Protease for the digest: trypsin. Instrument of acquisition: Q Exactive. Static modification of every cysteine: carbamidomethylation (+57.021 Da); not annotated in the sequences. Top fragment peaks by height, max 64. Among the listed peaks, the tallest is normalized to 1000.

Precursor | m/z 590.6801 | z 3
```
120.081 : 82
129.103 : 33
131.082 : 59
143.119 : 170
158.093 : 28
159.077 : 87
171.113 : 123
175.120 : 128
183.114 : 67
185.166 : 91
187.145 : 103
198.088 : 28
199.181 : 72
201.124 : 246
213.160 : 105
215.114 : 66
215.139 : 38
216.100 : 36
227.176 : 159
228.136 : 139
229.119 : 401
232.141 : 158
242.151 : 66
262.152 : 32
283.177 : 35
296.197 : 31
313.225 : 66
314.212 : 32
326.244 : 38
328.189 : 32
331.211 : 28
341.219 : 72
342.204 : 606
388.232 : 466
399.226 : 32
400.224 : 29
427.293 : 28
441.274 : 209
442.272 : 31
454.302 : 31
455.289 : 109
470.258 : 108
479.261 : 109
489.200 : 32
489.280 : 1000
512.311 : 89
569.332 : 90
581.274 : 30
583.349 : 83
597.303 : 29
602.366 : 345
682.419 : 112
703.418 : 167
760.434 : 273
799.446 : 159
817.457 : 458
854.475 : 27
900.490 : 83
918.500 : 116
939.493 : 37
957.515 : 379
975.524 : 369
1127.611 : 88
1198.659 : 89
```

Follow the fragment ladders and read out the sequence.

Precursor m/z 590.6801, charge 3+, neutral mass 1769.018 Da.

The y ions, taken from the C-terminus, build up from water plus a proton (19.018):
y1 175.120: +156.102 = R
y2 232.141: +57.021 = G
y3 331.211: +99.070 = V
y4 388.232: +57.021 = G
y5 489.280: +101.048 = T
y6 602.366: +113.086 = L/I
y7 703.418: +101.052 = T
y8 760.434: +57.016 = G
y9 817.457: +57.023 = G
y10 918.500: +101.043 = T
y11 975.524: +57.024 = G
The last y ion falls 794.50 short of MH+, which corresponds to a gap, not read here

b series, read from the N-terminus, starting from a proton (1.007):
b2 229.119: +228.112 = maybe D + L/I, or E + V, or M + P; order not shown
b3 342.204: +113.085 = L/I
b4 455.289: +113.085 = L/I
b 682.419: +227.130 = maybe A + R, or L/I + N, or Q + V; order not shown

Across the two ladders, b 682.419 to the complement of y 975.524: 113.09 = L/I

These singly charged ions give only part of the sequence: (228.112 Da)LL(227.130 Da)LGTGGTLTGVGR. I and L are not distinguished.

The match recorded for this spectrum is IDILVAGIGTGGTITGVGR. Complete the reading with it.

ID accounts for the 228.112 gap (calc. 228.111).
VAG accounts for the 227.130 gap (calc. 227.127).
Total: 1769.005 Da calculated, 1769.018 Da from the precursor.

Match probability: 99%
Identified fragments: 175.12 is y1 +R | 232.14 is y2 +G | 331.21 is y3 +V | 388.23 is y4 +G | 489.28 is y5 +T | 602.37 is y6 +I | 703.42 is y7 +T | 760.43 is y8 +G | 817.46 is y9 +G | 918.50 is y10 +T | 975.52 is y11 +G | 229.12 is b2 +ID | 342.20 is b3 +I | 455.29 is b4 +L | 682.42 is b7 +VAG | 158.09 is y1-NH3 | 215.11 is y2-NH3 | 799.45 is y9-H2O | 400.22 is y9-H2O(2+) | 900.49 is y10-H2O | 957.52 is y11-H2O | 479.26 is y11-H2O(2+) | 1127.61 is y13-H2O | 1198.66 is y14-H2O | 201.12 is a2 | 314.21 is a3 | 427.29 is a4 | 131.08 is internal GT-CO | 143.12 is internal VA-CO | 159.08 is internal GT | 171.11 is internal VA | 185.17 is internal LV-CO | 187.15 is internal TI-CO | 198.09 is internal GTG-H2O | 199.18 is internal IL-CO | 213.16 is internal LV | 215.14 is internal TI | 216.10 is internal GTG | 227.18 is internal IL | 228.14 is internal VAG | 242.15 is internal AGI | 326.24 is internal ILV | 341.22 is internal LVAG | 441.27 is internal DILV